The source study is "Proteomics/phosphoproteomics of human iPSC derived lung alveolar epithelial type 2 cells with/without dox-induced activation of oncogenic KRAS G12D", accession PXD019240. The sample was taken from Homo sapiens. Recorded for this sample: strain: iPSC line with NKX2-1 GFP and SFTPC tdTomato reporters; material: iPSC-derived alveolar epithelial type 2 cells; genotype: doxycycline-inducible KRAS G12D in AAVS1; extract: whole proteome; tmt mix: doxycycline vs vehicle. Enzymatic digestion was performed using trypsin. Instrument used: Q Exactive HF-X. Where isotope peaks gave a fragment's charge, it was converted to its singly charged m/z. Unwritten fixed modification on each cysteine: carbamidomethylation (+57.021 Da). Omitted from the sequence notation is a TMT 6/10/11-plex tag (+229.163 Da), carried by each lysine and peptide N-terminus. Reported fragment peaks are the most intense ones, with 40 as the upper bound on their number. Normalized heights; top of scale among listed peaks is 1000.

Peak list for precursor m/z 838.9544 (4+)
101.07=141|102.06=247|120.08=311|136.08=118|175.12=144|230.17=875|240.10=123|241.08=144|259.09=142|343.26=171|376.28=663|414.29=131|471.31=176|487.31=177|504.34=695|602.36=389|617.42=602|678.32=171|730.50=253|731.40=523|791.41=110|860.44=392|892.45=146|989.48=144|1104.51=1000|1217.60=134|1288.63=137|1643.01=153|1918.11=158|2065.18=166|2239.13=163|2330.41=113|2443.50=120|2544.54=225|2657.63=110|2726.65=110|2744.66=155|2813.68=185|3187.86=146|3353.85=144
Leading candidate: LAGMEEEDLAFSTKEEQQQLLQK
Match probability: 0.99
Modifications: only the fixed ones
Molecular formula: C138[13C]12H245N32[15N]3O48S
Precursor error: +1.3 ppm
Explained intensity: 78%
Cleavages seen: 16 of 22
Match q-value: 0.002
From protein: General transcription and DNA repair factor IIH helicase/translocase subunit XPB (ERCC3, P19447)
Location: 693-715
Organism: Homo sapiens
Peak labels: 101.07: immonium Q | 102.06: immonium E | 120.08: immonium F | 230.17: tag ion | 241.08: internal EE-H2O | 259.09: internal EE | 343.26: b1 | 376.28: y1 | 414.29: b2 | 471.31: b3 | 487.31: y2-NH3 | 504.34: y2 | 602.36: b4 | 617.42: y3 | 730.50: y4 | 731.40: b5 | 860.44: b6 | 989.48: b7 | 1104.51: b8 | 1217.60: b9 | 1288.63: b10 | 1918.11: y12 | 2065.18: y13 | 2239.13: b16